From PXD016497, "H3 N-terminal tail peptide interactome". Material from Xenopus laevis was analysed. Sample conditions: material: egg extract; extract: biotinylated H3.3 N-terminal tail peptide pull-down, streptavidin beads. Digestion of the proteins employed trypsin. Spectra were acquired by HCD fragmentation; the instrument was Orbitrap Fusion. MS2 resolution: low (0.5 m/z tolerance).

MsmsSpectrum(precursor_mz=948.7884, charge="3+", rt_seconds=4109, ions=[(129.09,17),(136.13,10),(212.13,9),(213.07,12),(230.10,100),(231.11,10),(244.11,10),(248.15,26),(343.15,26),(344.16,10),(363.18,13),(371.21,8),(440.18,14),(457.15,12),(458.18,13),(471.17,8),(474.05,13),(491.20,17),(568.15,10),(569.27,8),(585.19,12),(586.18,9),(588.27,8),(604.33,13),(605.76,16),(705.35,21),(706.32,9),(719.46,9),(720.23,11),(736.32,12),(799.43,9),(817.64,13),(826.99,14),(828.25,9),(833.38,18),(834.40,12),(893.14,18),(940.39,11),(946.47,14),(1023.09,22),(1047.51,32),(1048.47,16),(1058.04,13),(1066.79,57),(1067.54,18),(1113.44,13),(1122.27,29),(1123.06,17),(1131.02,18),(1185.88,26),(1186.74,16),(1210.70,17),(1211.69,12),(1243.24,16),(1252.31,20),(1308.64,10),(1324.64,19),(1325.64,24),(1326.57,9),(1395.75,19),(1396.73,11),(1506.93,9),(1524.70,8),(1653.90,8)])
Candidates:
1) DNLNQQSFNMEQANYTIQTLKDTK (0.99)
Modifications: none; Calculated monoisotopic mass: 2843.3396 Da; Error: +1.3 ppm; Intensity explained: 60%; Bonds covered: 18 of 23; Neutral mass: 2843.343 Da; Order not shown by the fragments: D1-N2, F8-M10, E11-Q12, T23-K24
Marked peaks: 129.09 (y1-H2O) | 136.13 (imm Y) | 212.13 (b2-H2O) | 213.07 (b2-NH3) | 230.10 (b2) | 248.15 (y2) | 343.15 (b3) | 363.18 (y3) | 440.18 (b4-NH3) | 457.15 (b4) | 491.20 (y4) | 568.15 (b5-NH3) | 585.19 (b5) | 604.33 (y5) | 605.76 (y10²⁺) | 705.35 (y6) | 706.32 (y6 M+1) | 826.99 (y14²⁺) | 833.38 (y7) | 834.40 (y7 M+1) | 946.47 (y8) | 1023.09 (y17²⁺) | 1047.51 (y9) | 1048.47 (y9 M+1) | 1066.79 (y18²⁺) | 1131.02 (y19²⁺) | 1210.70 (y10) | 1211.69 (y10 M+1) | 1308.64 (y22²⁺) | 1324.64 (y11) | 1395.75 (y12) | 1396.73 (y12 M+1)